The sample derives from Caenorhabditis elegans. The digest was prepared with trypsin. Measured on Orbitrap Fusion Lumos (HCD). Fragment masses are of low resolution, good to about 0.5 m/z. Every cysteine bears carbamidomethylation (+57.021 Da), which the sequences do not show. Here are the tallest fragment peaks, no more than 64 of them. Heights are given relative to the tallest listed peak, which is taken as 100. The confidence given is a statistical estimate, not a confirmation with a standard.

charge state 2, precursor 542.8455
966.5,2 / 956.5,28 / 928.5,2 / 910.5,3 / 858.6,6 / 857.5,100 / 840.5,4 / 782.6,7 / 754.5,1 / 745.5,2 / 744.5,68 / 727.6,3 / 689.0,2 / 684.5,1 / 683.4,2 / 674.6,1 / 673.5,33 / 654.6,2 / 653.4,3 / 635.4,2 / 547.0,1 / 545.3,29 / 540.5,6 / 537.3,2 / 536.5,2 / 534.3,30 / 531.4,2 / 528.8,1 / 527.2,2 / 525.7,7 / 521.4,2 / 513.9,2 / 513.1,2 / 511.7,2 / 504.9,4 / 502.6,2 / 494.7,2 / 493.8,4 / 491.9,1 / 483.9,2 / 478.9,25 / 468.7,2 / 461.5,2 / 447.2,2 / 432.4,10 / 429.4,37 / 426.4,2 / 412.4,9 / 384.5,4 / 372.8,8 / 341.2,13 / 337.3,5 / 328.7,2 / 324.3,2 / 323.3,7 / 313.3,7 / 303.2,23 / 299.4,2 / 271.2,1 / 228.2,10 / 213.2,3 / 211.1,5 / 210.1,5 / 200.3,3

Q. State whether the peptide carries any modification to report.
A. None to report.

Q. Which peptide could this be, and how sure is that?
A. KVIAKLEQR (99%)

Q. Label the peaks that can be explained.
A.
- 200.3: a2
- 210.1: b2-H2O
- 228.2: b2
- 303.2: y2
- 313.3: a3
- 323.3: b3-H2O
- 337.3: y5^2
- 341.2: b3
- 372.8: y6^2
- 412.4: b4
- 429.4: y7^2
- 432.4: y3
- 478.9: y8^2
- 540.5: b5
- 545.3: y4
- 635.4: b6-H2O
- 653.4: b6
- 673.5: y5
- 674.6: y5 isotope
- 744.5: y6
- 745.5: y6 isotope
- 782.6: b7
- 840.5: y7-NH3
- 857.5: y7
- 858.6: y7 isotope
- 910.5: b8
- 956.5: y8